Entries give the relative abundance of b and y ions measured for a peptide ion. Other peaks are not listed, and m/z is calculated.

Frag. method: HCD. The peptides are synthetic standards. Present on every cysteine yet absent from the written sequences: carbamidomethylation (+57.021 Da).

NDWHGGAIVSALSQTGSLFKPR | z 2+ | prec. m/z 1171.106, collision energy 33
```
> 1391.7642 : 1000 <y13>
> 1490.8325 : 971 <y14>
> 272.1717 : 856 <y2>
> 738.2954 : 855 <b7>
> 553.2154 : 761 <b4>
> 1120.6110 : 675 <y10>
> 851.3795 : 549 <b8>
> 416.1565 : 538 <b3>
> 1233.6949 : 495 <y11>
> 1788.9967 : 459 <y18>
> 1603.9166 : 457 <y15>
> 1304.7321 : 375 <y12>
> 175.1190 : 364 <y1>
> 667.2583 : 325 <b6>
> 230.0771 : 306 <b2>
```

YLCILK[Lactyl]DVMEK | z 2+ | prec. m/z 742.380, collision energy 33
```
> 147.1128 : 1000 <y1>
> 934.4914 : 542 <y7>
> 821.4073 : 540 <y6>
> 277.1547 : 433 <b2>
> 621.2913 : 406 <y5>
> 407.1959 : 296 <y3>
> 276.1554 : 208 <y2>
```

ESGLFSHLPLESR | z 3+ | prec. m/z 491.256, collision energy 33
```
> 601.3304 : 1000 <y5>
> 714.4145 : 282 <y6>
> 262.1510 : 204 <y2>
> 426.2403 : 128 <y7^2>
> 543.2905 : 102 <y9^2>
> 391.1936 : 90 <y3>
> 175.1190 : 88 <y1>
> 504.2776 : 85 <y4>
> 301.1689 : 76 <y5^2>
> 851.4734 : 74 <y7>
> 469.7563 : 70 <y8^2>
> 938.5054 : 55 <y8>
> 628.3433 : 51 <y11^2>
> 217.0819 : 22 <b2>
> 671.8593 : 20 <y12^2>
> 357.7109 : 14 <y6^2>
> 1085.5739 : 14 <y9>
> 599.8326 : 12 <y10^2>
```

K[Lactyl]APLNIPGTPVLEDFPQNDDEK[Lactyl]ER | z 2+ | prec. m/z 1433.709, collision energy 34
```
> 1349.5968 : 1000 <y10>
> 633.3203 : 819 <y4>
> 1202.5284 : 691 <y9>
> 272.1605 : 539 <b2>
> 709.4243 : 537 <b6>
> 748.3472 : 526 <y5>
> 596.3402 : 435 <b5>
> 504.2776 : 392 <y3>
> 175.1190 : 360 <y1>
> 369.2133 : 323 <b3>
```

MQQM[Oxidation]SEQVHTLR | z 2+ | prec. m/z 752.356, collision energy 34
```
> 969.5112 : 1000 <y8>
> 526.3096 : 751 <y4>
> 260.1064 : 610 <b2>
> 753.4366 : 362 <y6>
> 1244.6052 : 340 <y10>
> 625.3780 : 327 <y5>
> 288.2030 : 325 <y2>
> 1116.5466 : 271 <y9>
> 389.2507 : 260 <y3>
> 388.1649 : 250 <b3>
> 175.1190 : 222 <y1>
```

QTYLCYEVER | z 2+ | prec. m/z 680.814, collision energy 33
```
> 175.1190 : 1000 <y1>
> 855.3665 : 874 <y6>
> 695.3359 : 604 <y5>
> 968.4506 : 337 <y7>
> 230.1135 : 310 <b2>
> 403.2299 : 308 <y3>
> 532.2725 : 285 <y4>
> 1131.5139 : 129 <y8>
> 304.1616 : 123 <y2>
> 393.1768 : 110 <b3>
> 506.2609 : 68 <b4>
```

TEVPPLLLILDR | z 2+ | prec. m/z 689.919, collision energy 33
```
> 231.0975 : 1000 <b2>
> 525.3395 : 439 <y9^2>
> 175.1190 : 387 <y1>
> 1049.6718 : 376 <y9>
> 952.6190 : 293 <y8>
> 742.4822 : 148 <y6>
> 629.3981 : 131 <y5>
> 516.3140 : 108 <y4>
> 476.8131 : 94 <y8^2>
> 330.1660 : 79 <b3>
> 855.5662 : 77 <y7>
> 403.2299 : 55 <y3>
> 1148.7401 : 27 <y10>
> 290.1459 : 24 <y2>
```

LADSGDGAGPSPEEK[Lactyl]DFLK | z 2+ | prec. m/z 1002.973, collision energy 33
```
> 1318.6525 : 1000 <y11>
> 1077.5463 : 757 <y8>
> 1261.6311 : 559 <y10>
> 185.1284 : 252 <b2>
> 1446.7111 : 219 <y13>
> 722.4083 : 197 <y5>
> 147.1128 : 197 <y1>
> 522.2922 : 171 <y4>
> 1389.6897 : 169 <y12>
> 260.1969 : 160 <y2>
> 300.1554 : 157 <b3>
> 407.2653 : 154 <y3>
> 851.4509 : 146 <y6>
> 1164.5782 : 135 <y9>
> 616.2573 : 109 <b7>
> 387.1874 : 73 <b4>
> 659.8299 : 73 <y11^2>
> 1618.7595 : 67 <y15>
> 444.2089 : 67 <b5>
```

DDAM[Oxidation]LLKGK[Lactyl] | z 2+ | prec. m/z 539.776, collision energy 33
```
> 404.2504 : 1000 <y3>
> 630.4185 : 845 <y5>
> 517.3344 : 623 <y4>
> 302.0983 : 490 <b3>
> 231.0612 : 468 <b2>
> 449.1337 : 308 <b4>
> 777.4539 : 251 <y6>
> 848.4910 : 148 <y7>
> 803.3968 : 99 <b7>
> 562.2177 : 90 <b5>
> 276.1554 : 79 <y2>
> 219.1339 : 50 <y1>
```

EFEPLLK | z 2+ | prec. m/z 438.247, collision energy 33
```
> 470.3337 : 1000 <y4>
> 260.1969 : 653 <y2>
> 147.1128 : 380 <y1>
> 373.2809 : 185 <y3>
> 599.3763 : 118 <y5>
> 277.1183 : 71 <b2>
> 235.6705 : 61 <y4^2>
> 746.4447 : 22 <y6>
```

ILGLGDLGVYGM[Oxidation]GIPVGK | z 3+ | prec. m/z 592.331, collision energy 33
```
> 400.2554 : 1000 <y4>
> 204.1343 : 279 <y2>
> 774.4178 : 214 <y8>
> 937.4811 : 161 <y9>
> 570.3610 : 141 <y6>
> 227.1754 : 124 <b2>
> 284.1969 : 113 <b3>
> 569.3293 : 89 <b6>
> 739.4349 : 77 <b8>
> 717.3964 : 64 <y7>
> 303.2027 : 63 <y3>
> 469.2442 : 57 <y9^2>
> 838.5033 : 54 <b9>
> 1093.5710 : 51 <y11>
> 147.1128 : 42 <y1>
> 359.2018 : 33 <y7^2>
> 454.3024 : 26 <b5>
> 1036.5496 : 20 <y10>
> 513.3395 : 20 <y5>
> 1206.6552 : 19 <y12>
> 200.6314 : 17 <y4^2>
> 1058.5880 : 15 <b11>
> 397.2809 : 13 <b4>
> 682.4134 : 12 <b7>
> 387.7126 : 9 <y8^2>
```

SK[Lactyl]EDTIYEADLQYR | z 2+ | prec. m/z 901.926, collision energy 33
```
> 1057.4949 : 1000 <y8>
> 288.1554 : 486 <b2>
> 579.3250 : 378 <y4>
> 1170.5790 : 347 <y9>
> 894.4316 : 342 <y7>
> 1515.6962 : 318 <y12>
> 765.3890 : 284 <y6>
> 1386.6536 : 266 <y11>
> 1271.6266 : 260 <y10>
> 417.1980 : 207 <b3>
> 175.1190 : 163 <y1>
> 694.3519 : 142 <y5>
> 532.2249 : 93 <b4>
> 466.2408 : 76 <y3>
> 338.1823 : 70 <y2>
> 633.2726 : 69 <b5>
> 746.3567 : 25 <b6>
```